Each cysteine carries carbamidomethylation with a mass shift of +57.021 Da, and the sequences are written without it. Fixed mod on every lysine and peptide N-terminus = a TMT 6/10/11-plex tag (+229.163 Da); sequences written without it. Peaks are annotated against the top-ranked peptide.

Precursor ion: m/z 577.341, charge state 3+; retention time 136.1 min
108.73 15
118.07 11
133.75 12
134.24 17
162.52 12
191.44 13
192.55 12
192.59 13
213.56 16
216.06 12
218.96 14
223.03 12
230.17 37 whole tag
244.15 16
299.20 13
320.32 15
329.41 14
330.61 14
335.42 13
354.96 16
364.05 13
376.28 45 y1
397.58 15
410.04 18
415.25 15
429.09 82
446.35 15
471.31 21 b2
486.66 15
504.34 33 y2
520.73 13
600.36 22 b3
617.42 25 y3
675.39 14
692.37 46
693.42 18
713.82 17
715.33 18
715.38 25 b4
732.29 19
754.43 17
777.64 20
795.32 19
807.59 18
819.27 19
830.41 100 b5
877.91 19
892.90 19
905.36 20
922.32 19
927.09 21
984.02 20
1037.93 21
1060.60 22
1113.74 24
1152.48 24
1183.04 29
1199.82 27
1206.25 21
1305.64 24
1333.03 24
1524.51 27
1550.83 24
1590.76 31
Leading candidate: QLEDDLVALQK (prob. 99%)
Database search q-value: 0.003
Neutral mass: 1729.001 Da
Order not fixed by the main ion series: Q1-L2, L6-A8

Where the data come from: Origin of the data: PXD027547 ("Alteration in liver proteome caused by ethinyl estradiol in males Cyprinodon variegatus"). Sample origin: Cyprinodon variegatus. Recorded for this sample: run type: fraction series; material: liver; sex: male; TMT mix: 5 ethinyl estradiol 100 ng/L pools and 5 solvent control (DMSO) pools; time: 7 days exposure. Protease for the digest: trypsin. Instrument used: LTQ Orbitrap Elite.